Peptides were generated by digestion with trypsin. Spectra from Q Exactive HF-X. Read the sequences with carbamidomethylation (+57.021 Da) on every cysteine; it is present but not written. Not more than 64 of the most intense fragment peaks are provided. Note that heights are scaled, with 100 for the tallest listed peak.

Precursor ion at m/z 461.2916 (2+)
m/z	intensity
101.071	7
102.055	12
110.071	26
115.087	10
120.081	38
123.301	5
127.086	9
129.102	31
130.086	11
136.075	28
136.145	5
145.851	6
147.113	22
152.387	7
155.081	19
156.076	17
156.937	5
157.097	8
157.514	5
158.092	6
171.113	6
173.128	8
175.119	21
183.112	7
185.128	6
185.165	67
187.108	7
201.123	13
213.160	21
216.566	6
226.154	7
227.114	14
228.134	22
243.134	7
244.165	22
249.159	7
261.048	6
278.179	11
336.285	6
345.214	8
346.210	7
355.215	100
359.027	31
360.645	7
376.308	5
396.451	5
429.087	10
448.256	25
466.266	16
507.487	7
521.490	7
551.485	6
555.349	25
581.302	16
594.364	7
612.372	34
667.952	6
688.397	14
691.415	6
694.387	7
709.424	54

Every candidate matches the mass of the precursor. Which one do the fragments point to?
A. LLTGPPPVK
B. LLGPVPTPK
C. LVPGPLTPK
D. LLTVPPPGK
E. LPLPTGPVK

It is C, LVPGPLTPK.

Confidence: 99%
Peak labels: 147.11 [y1]; 244.17 [y2]; 345.21 [y3]; 555.35 [y5]; 278.18 [y5++]; 612.37 [y6]; 709.42 [y7]; 355.22 [y7++]; 213.16 [b2]; 129.10 [y1-H2O]; 130.09 [y1-NH3]; 226.15 [y2-H2O]; 594.36 [y6-H2O]; 691.42 [y7-H2O]; 346.21 [y7-H2O++]; 185.17 [a2]; 127.09 [int. PG-CO]; 155.08 [int. PG]; 466.27 [int. PGPLT]